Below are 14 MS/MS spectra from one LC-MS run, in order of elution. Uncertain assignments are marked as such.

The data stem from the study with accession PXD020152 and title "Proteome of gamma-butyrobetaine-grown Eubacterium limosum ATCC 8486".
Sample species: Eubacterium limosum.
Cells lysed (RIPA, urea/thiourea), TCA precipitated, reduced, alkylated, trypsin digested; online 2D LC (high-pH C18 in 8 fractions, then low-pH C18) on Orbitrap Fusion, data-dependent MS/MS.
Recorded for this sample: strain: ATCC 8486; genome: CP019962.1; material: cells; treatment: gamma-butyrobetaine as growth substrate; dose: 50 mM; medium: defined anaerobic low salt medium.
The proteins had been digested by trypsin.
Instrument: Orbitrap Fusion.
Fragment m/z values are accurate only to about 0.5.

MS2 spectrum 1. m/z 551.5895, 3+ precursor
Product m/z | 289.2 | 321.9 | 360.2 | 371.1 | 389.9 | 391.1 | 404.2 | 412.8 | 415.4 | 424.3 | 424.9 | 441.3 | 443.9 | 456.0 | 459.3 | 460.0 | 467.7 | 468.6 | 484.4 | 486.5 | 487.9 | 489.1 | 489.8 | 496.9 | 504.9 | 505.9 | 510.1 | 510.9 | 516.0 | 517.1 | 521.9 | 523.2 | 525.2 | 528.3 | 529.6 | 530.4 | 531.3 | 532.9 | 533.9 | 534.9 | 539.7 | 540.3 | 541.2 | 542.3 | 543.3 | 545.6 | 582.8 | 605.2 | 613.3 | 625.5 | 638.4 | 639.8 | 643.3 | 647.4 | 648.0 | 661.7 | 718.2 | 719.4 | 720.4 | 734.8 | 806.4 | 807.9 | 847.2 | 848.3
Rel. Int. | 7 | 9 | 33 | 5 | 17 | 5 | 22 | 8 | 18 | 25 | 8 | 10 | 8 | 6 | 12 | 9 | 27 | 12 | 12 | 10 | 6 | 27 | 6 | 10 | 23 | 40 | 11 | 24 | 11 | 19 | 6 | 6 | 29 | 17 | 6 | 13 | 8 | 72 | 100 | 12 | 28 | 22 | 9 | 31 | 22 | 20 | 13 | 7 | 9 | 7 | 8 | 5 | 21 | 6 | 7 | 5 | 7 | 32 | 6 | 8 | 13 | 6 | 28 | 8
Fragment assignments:
- 289.2: y2 +NR
- 360.2: y3 +A
- 489.1: y4 +E
- 719.4: y6 +N(+0.98)D
- 847.2: y7 +Q
- 424.3: y7²⁺
- 505.9: y8²⁺ +Y
- 613.3: y10²⁺ +NT
- 542.3: b5
- 643.3: b6 +T
- 806.4: b7 +Y
- 467.7: b8²⁺ +Q
- 582.8: b10²⁺ +N(+0.98)D
- 647.4: b11²⁺ +E
- 525.2: b9²⁺ or b5-NH3
- 720.4: y6 isotope
- 848.3: y7 isotope
Best match: KLADNTYQN(+0.98)DEANR, probability 0.80; else KLADNTYQ(+0.98)NDEANR, probability 0.05
The doubt is over which residue is modified.

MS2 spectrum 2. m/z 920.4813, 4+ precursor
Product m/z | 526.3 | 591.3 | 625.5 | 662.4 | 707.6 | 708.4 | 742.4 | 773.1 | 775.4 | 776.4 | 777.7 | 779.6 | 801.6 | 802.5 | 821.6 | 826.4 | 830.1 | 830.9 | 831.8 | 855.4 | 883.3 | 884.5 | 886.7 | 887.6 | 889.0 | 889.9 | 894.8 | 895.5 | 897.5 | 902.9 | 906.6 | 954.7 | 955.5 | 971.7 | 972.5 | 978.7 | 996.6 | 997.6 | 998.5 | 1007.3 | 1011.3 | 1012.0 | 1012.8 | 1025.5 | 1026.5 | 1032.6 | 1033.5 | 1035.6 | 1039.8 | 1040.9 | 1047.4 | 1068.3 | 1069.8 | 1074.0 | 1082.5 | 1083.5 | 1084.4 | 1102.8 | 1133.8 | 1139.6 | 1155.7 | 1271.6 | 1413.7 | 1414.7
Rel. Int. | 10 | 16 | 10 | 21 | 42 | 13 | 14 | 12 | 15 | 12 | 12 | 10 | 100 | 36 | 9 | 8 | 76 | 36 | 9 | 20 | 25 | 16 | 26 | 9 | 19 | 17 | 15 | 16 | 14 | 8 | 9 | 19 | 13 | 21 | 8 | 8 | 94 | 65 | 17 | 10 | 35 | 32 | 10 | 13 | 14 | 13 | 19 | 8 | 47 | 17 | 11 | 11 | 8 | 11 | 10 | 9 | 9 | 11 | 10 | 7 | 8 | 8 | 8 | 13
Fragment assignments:
- 591.3: y5
- 662.4: y6 +A
- 775.4: y7 +I
- 1032.6: y10 +GSL
- 1413.7: y14
- 707.6: y14²⁺
- 773.1: y15²⁺ +M
- 801.6: y16²⁺ +G
- 830.1: y17²⁺ +G
- 886.7: y18²⁺ +I
- 971.7: y20²⁺ +LG
- 1035.6: y21²⁺ +Q
- 526.3: b5
- 625.5: b6 +V
- 883.3: b8 +EE
- 996.6: b9 +I
- 954.7: b18²⁺
- 1011.3: b19²⁺ +I
- 1039.8: b20²⁺ +G
- 1068.3: b21²⁺ +G
- 1133.8: b22²⁺ +M
- 884.5: b8 isotope
- 997.6: b9 isotope
Best match: VAELIVEEIPN(+0.98)GAC(+57.02)LQLGIGGMPNAVGSLIAESDLK, probability 0.75

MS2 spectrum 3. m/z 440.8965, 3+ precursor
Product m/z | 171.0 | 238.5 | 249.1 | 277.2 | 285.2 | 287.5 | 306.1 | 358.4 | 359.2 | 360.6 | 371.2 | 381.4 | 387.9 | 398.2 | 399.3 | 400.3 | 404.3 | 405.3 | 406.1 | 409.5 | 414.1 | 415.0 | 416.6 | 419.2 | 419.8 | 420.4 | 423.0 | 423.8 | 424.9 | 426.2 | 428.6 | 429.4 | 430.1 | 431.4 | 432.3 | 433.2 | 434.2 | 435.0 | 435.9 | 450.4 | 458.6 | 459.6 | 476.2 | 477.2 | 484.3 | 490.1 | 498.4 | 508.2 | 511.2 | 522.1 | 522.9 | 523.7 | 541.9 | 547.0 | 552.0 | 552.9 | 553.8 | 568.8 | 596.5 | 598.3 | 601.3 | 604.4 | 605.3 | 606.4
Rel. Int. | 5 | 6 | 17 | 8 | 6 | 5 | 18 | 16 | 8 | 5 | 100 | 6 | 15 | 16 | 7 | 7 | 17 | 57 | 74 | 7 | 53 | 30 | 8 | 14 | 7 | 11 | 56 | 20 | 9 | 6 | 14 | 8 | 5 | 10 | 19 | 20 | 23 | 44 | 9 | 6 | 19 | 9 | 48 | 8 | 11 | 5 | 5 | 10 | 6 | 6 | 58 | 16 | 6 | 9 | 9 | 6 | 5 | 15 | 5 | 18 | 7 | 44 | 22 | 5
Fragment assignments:
- 306.1: y2 +MR
- 476.2: y4 +AV
- 360.6: y6²⁺ +N(+0.98)E
- 522.9: y9²⁺ +RPA
- 604.4: y10²⁺ +Y
- 277.2: b2 +LY
- 433.2: b3 +R
- 601.3: b5 +PA
- 423.0: b7²⁺ +N(+0.98)E
- 508.2: b9²⁺ +AV
- 414.1: b7-H2O²⁺
- 249.1: a2
- 405.3: y3 or a3
- 435.0: precursor-H2O³⁺
- 477.2: y4 isotope
Best match: LYRPAN(+0.98)EAVMR, probability 0.95

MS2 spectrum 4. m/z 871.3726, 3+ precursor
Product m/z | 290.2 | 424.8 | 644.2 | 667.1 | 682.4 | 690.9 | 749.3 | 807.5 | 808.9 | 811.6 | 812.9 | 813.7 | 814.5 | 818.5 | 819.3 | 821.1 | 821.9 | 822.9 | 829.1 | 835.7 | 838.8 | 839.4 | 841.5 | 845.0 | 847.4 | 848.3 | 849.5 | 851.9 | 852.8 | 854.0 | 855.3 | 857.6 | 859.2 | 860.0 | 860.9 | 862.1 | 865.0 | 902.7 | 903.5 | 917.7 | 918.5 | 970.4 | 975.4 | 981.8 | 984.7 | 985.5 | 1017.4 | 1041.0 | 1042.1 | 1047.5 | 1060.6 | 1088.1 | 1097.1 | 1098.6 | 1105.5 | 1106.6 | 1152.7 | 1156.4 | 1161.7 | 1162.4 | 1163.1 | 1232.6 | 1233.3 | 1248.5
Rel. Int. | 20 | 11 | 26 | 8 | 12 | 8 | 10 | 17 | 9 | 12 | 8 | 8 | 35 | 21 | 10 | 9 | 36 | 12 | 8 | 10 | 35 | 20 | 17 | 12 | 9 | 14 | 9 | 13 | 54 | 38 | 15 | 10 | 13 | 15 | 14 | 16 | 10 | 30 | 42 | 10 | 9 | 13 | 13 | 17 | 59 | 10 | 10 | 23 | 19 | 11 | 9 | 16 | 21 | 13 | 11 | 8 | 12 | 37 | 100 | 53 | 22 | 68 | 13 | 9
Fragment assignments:
- 290.2: y2 +DR
- 749.3: y6
- 848.3: y7 +V
- 424.8: y7²⁺
- 1105.5: y10 +AGE
- 682.4: y12²⁺ +EE
- 984.7: y16²⁺
- 1041.0: y17²⁺ +L
- 1098.6: y18²⁺ +D
- 1156.4: y19²⁺ +D
- 644.2: b6
- 807.5: b7 +Y
- 970.4: b8 +Y
- 1248.5: b10 +YD
- 1060.6: b18²⁺
- 1161.7: b20²⁺ +SD
- 1017.4: y9-NH3
- 808.9: b14-H2O²⁺
- 1152.7: b20-H2O²⁺
- 1106.6: y10 isotope
Best match: GDKDDLYYYDEEAGEVKESDDR selected as M+1, probability 0.99

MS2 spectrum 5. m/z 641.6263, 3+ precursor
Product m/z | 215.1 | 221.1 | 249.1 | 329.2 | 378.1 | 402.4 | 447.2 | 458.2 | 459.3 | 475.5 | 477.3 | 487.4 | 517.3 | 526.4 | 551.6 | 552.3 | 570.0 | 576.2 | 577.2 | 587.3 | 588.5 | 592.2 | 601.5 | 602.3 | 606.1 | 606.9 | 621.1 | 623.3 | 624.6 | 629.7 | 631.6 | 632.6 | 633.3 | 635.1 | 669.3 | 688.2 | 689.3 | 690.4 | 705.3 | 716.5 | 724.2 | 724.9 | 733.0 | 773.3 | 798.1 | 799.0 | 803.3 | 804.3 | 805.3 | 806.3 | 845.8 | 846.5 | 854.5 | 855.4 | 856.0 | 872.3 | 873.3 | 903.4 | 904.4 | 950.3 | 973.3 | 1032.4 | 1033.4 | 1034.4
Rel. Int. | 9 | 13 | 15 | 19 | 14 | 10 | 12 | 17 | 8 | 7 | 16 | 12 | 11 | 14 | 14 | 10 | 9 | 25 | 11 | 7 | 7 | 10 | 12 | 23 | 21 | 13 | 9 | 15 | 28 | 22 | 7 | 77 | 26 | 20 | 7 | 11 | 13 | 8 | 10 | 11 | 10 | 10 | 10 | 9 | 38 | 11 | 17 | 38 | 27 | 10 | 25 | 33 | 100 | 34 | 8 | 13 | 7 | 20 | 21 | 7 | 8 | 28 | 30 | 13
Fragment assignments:
- 329.2: y3 +GPR
- 458.2: y4 +E
- 587.3: y5 +E
- 688.2: y6 +T
- 803.3: y7 +D
- 950.3: y8 +F
- 475.5: y8²⁺
- 526.4: y9²⁺ +T
- 576.2: y10²⁺ +V
- 733.0: y13²⁺ +GQE
- 215.1: b2 +TL
- 773.3: b7
- 872.3: b8 +V
- 973.3: b9 +T
- 487.4: b9²⁺
- 669.3: b12²⁺ +FDT
- 798.1: b14²⁺ +EE
- 854.5: y15²⁺ or b8-H2O
- 873.3: b8 isotope
Best match: TLN(+0.98)EGQEVTFDTEEGPR, probability 0.95

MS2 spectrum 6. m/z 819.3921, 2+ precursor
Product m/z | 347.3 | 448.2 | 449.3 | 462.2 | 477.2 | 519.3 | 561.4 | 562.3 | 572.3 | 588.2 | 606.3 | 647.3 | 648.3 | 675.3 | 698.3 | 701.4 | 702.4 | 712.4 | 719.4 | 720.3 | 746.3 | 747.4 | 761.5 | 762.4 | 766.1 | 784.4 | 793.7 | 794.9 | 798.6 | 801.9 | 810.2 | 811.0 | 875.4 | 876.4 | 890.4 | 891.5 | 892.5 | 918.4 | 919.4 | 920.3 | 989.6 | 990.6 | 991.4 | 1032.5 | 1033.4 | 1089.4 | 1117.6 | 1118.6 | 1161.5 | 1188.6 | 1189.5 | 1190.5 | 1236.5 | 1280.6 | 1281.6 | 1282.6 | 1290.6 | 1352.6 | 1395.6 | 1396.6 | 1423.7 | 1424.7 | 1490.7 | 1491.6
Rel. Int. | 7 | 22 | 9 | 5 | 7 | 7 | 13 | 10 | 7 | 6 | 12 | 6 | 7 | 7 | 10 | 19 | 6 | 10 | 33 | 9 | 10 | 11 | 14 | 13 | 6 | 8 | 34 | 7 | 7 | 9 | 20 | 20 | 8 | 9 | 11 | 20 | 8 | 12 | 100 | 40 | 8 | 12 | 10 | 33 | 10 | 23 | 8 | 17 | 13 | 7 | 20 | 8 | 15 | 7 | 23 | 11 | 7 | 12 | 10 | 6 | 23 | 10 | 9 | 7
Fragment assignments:
- 347.3: y3 +AQ(+0.98)K
- 919.4: y8
- 1032.5: y9 +L
- 1161.5: y10 +E
- 1395.6: y12 +SF
- 698.3: y12²⁺
- 477.2: b4
- 606.3: b5 +E
- 719.4: b6 +L
- 572.3: y10-H2O²⁺
- 1290.6: y11-H2O
- 588.2: b5-H2O
- 701.4: b6-H2O
- 810.2: precursor-H2O²⁺
- 702.4: b6-H2O isotope
- 720.3: b6 isotope
- 920.3: y8 isotope
- 1033.4: y9 isotope
- 1396.6: y12 isotope
Best match: IESFELPDMTQAQ(+0.98)K, probability 0.75; else IESFELPDMTQ(+0.98)AQK, probability 0.20
The doubt is over which residue is modified.

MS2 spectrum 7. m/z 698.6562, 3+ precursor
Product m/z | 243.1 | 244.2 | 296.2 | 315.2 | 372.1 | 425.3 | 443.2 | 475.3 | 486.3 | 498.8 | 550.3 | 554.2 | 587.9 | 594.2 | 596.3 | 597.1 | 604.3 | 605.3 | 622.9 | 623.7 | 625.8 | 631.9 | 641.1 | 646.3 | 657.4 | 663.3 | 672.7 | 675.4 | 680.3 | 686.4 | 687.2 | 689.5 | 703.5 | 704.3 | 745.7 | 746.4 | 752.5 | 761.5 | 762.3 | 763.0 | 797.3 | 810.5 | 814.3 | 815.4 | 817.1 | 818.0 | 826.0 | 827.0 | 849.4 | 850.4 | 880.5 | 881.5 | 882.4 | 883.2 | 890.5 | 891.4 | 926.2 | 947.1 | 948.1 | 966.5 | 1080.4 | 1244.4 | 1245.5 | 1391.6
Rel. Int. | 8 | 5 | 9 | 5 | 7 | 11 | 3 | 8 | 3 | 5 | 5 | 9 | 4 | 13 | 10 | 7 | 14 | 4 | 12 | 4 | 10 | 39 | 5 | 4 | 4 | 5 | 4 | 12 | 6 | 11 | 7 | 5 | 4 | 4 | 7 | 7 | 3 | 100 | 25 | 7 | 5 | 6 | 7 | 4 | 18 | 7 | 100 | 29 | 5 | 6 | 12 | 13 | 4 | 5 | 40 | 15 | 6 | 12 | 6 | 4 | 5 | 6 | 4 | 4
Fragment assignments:
- 315.2: y3 +APK
- 475.3: y4 +C(+57.02)
- 604.3: y5 +E
- 703.5: y6 +V
- 850.4: y7 +F
- 1080.4: y9 +DD
- 641.1: y11²⁺ +SI
- 243.1: b5²⁺
- 814.3: b8 +DDV
- 1244.4: b12
- 622.9: b12²⁺
- 1391.6: b13 +F
- 810.5: b15²⁺ +VE
- 890.5: b16²⁺ +C(+57.02)
- 926.2: b17²⁺ +A
- 686.4: y6-NH3
- 631.9: y11-H2O²⁺
- 498.8: b10-H2O²⁺
- 881.5: b16-H2O²⁺
- 605.3: y5 isotope
- 815.4: b8 isotope
- 1245.5: b12 isotope
Best match: LANEGDDVSIDDFVEC(+57.02)APK, probability 0.90

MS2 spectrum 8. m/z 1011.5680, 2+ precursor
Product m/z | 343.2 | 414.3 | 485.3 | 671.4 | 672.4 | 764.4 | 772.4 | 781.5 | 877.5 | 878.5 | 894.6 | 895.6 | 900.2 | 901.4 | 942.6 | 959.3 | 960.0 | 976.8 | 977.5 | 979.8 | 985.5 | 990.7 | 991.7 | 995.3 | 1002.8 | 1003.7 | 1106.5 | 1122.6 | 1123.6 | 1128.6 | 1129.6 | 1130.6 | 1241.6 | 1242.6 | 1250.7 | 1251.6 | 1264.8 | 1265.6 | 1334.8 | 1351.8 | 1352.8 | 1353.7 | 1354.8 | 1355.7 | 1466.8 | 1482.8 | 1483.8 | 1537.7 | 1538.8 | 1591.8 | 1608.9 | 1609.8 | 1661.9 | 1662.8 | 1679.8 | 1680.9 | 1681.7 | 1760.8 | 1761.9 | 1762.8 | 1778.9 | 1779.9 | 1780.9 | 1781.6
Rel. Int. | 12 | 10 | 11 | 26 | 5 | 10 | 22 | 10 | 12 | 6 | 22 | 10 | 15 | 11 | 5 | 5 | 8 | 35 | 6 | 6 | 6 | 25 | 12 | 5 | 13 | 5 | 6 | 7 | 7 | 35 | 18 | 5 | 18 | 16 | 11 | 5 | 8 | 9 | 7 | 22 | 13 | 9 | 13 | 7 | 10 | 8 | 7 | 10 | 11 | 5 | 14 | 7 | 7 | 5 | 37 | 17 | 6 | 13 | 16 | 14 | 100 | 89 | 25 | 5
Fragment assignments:
- 343.2: y3 +VPK
- 414.3: y4 +A
- 485.3: y5 +A
- 671.4: y7 +N(+0.98)A
- 772.4: y8 +T
- 1128.6: y11 +LDQ
- 1241.6: y12 +L
- 1354.8: y13 +L
- 1482.8: y14 +Q
- 781.5: b7
- 894.6: b8 +L
- 1122.6: b10 +LD
- 1250.7: b11 +Q
- 1351.8: b12 +T
- 1466.8: b13 +N(+0.98)
- 1537.7: b14 +A
- 1608.9: b15 +A
- 1679.8: b16 +A
- 1778.9: b17 +V
- 764.4: b7-NH3
- 877.5: b8-NH3
- 1334.8: b12-NH3
- 1591.8: b15-NH3
- 1661.9: b16-H2O
- 979.8: a9
- 1002.8: precursor-H2O²⁺
- 672.4: y7 isotope
- 878.5: b8-NH3 isotope
- 895.6: b8 isotope
- 1129.6: y11 isotope
- 1242.6: y12 isotope
- 1251.6: b11 isotope
- 1352.8: b12 isotope
- 1355.7: y13 isotope
- 1483.8: y14 isotope
- 1538.8: b14 isotope
- 1609.8: b15 isotope
- 1680.9: b16 isotope
- 1779.9: b17 isotope
Best match: LLNQAQLLLDQTN(+0.98)AAAVPK, probability 0.98

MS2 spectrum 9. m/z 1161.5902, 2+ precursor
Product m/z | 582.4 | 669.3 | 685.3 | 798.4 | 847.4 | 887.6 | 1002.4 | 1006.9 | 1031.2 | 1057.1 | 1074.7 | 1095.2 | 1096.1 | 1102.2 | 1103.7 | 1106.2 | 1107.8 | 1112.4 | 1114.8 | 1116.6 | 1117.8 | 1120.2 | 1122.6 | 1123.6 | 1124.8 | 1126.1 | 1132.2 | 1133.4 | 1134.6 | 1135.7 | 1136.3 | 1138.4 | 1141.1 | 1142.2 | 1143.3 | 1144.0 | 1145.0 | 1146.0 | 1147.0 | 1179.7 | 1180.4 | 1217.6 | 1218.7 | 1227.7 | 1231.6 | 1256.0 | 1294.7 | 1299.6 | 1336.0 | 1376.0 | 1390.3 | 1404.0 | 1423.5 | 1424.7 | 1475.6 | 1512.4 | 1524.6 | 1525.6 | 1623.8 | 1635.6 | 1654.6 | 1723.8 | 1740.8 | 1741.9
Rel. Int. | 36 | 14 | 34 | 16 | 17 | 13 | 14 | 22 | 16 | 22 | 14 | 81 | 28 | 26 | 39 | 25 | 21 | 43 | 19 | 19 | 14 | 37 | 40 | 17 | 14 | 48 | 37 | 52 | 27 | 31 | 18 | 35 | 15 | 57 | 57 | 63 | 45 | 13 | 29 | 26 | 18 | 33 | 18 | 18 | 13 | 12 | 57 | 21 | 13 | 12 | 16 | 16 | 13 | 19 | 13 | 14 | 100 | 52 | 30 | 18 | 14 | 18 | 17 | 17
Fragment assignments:
- 582.4: y5
- 669.3: y6 +S
- 1122.6: y10
- 1179.7: y11 +G
- 1294.7: y12 +N(+0.98)
- 1524.6: y14 +TE
- 1623.8: y15 +V
- 798.4: b7
- 1740.8: b16
- 1723.8: b16-NH3
- 1123.6: y10 isotope
- 1525.6: y14 isotope
- 1741.9: b16 isotope
Best match: IEDDILVTEN(+0.98)GPENLSPQIPK, probability 0.85

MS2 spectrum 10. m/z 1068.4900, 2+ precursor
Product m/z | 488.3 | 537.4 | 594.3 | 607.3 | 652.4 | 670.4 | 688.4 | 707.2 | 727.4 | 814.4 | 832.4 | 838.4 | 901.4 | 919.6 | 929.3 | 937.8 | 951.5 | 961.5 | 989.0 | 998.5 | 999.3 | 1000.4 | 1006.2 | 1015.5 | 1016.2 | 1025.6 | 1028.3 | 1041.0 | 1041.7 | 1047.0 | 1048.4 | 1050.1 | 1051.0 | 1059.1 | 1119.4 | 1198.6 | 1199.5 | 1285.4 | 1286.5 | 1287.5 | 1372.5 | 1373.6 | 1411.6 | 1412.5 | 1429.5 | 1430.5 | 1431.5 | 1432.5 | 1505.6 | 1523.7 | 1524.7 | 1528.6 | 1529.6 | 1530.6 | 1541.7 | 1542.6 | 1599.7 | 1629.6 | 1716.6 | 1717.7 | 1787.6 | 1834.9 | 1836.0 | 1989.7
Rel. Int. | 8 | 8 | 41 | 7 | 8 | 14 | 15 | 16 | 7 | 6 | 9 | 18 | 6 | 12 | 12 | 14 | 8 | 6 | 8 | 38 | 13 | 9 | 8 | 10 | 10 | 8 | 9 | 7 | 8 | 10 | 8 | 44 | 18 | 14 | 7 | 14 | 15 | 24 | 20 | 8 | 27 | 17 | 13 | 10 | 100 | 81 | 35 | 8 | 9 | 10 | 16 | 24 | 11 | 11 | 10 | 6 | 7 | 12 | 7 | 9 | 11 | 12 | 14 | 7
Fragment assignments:
- 537.4: y5
- 594.3: y6 +G
- 707.2: y7 +L
- 838.4: y8 +M
- 998.5: y9 +C(+57.02)
- 1198.6: y11 +EA
- 1285.4: y12 +S
- 1372.5: y13 +S
- 1429.5: y14 +G
- 1528.6: y15 +V
- 1629.6: y16 +T
- 1716.6: y17 +S
- 607.3: b6
- 1541.7: b15
- 488.3: b5-H2O
- 688.4: b7-H2O
- 832.4: b9-H2O
- 919.6: b10-H2O
- 1048.4: b11-H2O
- 1119.4: b12-H2O
- 1523.7: b15-H2O
- 937.8: y19²⁺ or b10
- 1059.1: precursor-H2O²⁺
- 999.3: y9 isotope
- 1286.5: y12 isotope
- 1373.6: y13 isotope
- 1430.5: y14 isotope
- 1529.6: y15 isotope
- 1542.6: b15 isotope
- 1717.7: y17 isotope
Best match: FLGTSTVGSSEAC(+57.02)MLGGMAMK selected as M+1, probability 0.99

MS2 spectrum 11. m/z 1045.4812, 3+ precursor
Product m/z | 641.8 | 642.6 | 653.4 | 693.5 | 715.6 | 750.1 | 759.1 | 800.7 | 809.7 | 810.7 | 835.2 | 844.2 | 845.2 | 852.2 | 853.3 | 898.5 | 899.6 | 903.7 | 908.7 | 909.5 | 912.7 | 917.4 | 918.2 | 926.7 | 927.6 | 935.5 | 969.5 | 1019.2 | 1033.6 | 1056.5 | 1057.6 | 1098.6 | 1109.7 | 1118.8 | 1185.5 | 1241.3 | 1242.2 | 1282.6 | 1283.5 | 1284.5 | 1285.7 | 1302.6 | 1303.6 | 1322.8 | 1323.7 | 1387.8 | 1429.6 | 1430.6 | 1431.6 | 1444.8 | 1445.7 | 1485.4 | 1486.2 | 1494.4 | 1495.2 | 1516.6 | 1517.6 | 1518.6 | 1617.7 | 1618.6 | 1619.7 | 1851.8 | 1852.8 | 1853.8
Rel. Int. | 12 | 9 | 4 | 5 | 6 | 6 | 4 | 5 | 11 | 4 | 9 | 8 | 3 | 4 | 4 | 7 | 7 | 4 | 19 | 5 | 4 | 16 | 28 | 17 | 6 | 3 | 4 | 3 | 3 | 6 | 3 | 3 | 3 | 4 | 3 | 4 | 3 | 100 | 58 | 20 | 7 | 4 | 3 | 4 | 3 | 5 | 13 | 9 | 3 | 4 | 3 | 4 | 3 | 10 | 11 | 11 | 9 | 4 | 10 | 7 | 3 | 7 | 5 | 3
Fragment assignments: -
Best match: no reliable match

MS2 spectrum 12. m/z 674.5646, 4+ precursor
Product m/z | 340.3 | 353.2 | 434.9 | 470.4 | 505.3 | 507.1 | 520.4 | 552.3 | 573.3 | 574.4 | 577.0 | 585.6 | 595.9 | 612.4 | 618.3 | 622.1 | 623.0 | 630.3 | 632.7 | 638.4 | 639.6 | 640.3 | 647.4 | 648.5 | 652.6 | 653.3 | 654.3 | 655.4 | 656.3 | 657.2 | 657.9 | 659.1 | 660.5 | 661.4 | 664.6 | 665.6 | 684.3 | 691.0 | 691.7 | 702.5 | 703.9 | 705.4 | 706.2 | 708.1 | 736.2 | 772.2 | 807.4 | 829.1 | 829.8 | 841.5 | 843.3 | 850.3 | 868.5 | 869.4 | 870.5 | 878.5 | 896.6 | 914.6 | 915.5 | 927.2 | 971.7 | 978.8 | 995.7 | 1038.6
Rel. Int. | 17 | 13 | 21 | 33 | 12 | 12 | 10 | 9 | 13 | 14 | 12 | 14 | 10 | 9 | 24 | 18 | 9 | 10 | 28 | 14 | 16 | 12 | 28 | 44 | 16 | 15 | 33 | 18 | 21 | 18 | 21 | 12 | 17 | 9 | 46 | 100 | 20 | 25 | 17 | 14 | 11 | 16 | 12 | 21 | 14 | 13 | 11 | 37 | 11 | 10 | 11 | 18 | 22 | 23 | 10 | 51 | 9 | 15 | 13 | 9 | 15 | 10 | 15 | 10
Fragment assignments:
- 573.3: y5
- 736.2: y6 +Y
- 850.3: y7 +N
- 829.1: y14²⁺
- 878.5: y15²⁺ +V
- 995.7: y17²⁺ +YA
- 470.4: b9²⁺
- 691.0: b13²⁺
- 841.5: b16²⁺ +DAD
- 705.4: b7 or y12-H2O²⁺
Best match: FSAEAAQYAVDNLDADYNYNALQK selected as M+1, probability 0.90

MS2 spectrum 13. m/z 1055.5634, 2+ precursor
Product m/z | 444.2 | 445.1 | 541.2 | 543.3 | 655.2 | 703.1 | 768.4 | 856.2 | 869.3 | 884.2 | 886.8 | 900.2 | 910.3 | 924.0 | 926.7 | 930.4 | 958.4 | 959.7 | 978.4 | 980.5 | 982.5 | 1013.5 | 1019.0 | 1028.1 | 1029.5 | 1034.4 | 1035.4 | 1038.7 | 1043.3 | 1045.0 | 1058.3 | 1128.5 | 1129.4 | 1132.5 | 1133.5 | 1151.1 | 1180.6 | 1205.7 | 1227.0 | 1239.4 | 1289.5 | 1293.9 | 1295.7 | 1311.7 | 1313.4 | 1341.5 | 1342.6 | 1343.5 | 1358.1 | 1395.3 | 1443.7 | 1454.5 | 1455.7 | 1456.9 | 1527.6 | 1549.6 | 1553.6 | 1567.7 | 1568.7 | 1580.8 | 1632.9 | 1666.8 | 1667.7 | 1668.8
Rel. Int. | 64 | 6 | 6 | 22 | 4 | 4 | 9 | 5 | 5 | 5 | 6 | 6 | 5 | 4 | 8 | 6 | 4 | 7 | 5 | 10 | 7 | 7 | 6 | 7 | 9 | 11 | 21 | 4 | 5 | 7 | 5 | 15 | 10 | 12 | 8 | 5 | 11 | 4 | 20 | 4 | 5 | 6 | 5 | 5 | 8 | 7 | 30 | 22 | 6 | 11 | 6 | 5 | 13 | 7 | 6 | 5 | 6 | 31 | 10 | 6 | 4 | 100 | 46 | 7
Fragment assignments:
- 444.2: y4
- 543.3: y5 +V
- 1013.5: y9
- 1128.5: y10 +D
- 1342.6: y12 +N(+0.98)V
- 1455.7: y13 +I
- 655.2: b6
- 768.4: b7 +I
- 982.5: b9 +N(+0.98)V
- 1341.5: b12 +DED
- 1567.7: b14 +LI
- 1666.8: b15 +V
- 1549.6: b14-H2O
- 445.1: y4 isotope
- 1129.4: y10 isotope
- 1343.5: y12 isotope
- 1568.7: b14 isotope
- 1667.7: b15 isotope
Best match: EIIVEAIN(+0.98)VDEDLIVPEAK, probability 0.98

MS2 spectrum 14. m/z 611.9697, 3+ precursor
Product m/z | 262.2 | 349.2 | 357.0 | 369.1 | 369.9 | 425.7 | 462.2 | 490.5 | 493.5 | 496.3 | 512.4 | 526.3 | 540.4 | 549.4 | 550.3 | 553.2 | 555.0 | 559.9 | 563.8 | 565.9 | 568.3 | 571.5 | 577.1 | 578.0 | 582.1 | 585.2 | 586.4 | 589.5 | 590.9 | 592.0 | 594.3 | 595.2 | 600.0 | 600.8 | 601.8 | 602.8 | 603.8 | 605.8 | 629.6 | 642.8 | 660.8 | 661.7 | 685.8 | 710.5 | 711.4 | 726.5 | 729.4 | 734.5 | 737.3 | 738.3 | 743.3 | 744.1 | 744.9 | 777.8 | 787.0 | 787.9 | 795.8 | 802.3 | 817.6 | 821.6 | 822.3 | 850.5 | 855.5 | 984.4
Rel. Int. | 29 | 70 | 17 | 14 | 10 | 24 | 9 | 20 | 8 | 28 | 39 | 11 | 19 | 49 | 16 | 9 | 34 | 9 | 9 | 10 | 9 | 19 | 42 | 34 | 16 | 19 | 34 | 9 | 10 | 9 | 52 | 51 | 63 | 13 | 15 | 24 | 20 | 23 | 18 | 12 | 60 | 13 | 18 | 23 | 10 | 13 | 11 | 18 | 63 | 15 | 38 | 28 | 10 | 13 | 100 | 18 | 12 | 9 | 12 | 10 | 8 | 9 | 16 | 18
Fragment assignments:
- 262.2: y2 +SR
- 349.2: y3 +S
- 462.2: y4 +I
- 577.1: y5 +D
- 737.3: y6 +C(+57.02)
- 850.5: y7 +I
- 490.5: y8²⁺ +E
- 555.0: y9²⁺ +E
- 660.8: y11²⁺ +VL
- 710.5: y12²⁺ +V
- 795.8: y14²⁺ +GL
- 726.5: b7
- 855.5: b8 +E
- 984.4: b9 +E
- 549.4: b10²⁺ +I
- 629.6: b11²⁺ +C(+57.02)
- 743.3: b13²⁺ +DI
- 787.0: b14²⁺ +S
- 496.3: b5-H2O
- 738.3: y6 isotope
Best match: EN(+0.98)GLVVLEEIC(+57.02)DISSR, probability 0.90